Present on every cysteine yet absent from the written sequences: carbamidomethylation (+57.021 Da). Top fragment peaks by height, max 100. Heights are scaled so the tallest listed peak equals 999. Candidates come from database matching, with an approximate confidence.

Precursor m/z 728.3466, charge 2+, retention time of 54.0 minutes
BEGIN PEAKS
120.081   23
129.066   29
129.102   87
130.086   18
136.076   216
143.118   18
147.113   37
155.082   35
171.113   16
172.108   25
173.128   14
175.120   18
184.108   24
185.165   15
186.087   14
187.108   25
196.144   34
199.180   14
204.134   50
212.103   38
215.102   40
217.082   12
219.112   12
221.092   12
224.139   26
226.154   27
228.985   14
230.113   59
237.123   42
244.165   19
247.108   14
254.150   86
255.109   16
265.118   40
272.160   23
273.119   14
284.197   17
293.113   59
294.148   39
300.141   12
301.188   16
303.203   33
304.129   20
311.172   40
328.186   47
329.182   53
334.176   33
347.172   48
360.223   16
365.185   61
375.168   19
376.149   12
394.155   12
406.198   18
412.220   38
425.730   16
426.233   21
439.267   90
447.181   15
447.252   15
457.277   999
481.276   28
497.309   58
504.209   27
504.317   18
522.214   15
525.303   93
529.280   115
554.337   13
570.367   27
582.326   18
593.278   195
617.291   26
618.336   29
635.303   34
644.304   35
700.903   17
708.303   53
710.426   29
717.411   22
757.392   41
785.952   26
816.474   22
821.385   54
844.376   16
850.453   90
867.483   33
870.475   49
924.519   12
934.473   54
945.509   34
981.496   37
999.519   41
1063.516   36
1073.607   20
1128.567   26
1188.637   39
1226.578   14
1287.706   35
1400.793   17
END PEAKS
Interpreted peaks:
| m/z | ion |
|---|---|
| 129.066 | b2 |
| 129.102 | y1-H2O |
| 130.086 | y1-NH3 |
| 136.076 | imm(Y) |
| 147.113 | y1 |
| 212.103 | b3-H2O |
| 230.113 | b3 |
| 294.148 | y2 |
| 301.188 | y3-CH4SO |
| 347.172 | y3-H2O |
| 365.185 | y3 |
| 375.168 | b4-H2O |
| 406.198 | int. YEL |
| 504.209 | b5-H2O |
| 522.214 | b5 |
| 529.280 | y5-CH4SO |
| 593.278 | y5 |
| 617.291 | b6-H2O |
| 635.303 | b6 |
| 644.304 | y6-CH4SO |
| 708.303 | y6 |
| 757.392 | y7-CH4SO |
| 821.385 | y7 |
| 870.475 | y8-CH4SO |
| 934.473 | y8 |
| 999.519 | y9-CH4SO |
| 1063.516 | y9 |
| 1226.578 | y10 |
Leading candidate: AGTYELLDPMAM[Oxidation]K
Probability correct: 99%
Modified residues: oxidation on M12
Formula: C63H102N14O21S2
Calculated mass: 1454.6785 Da
Observed mass: 1454.679 Da
Residues whose order the peaks leave open: A1-G2, P9-M10

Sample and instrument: Conditions of this sample: organism: Metallosphaera javensis; material: whole cells; treatment: none (host monoculture). Proteolysis: trypsin. MS2 spectra: HCD, acquired on Orbitrap Exploris 480.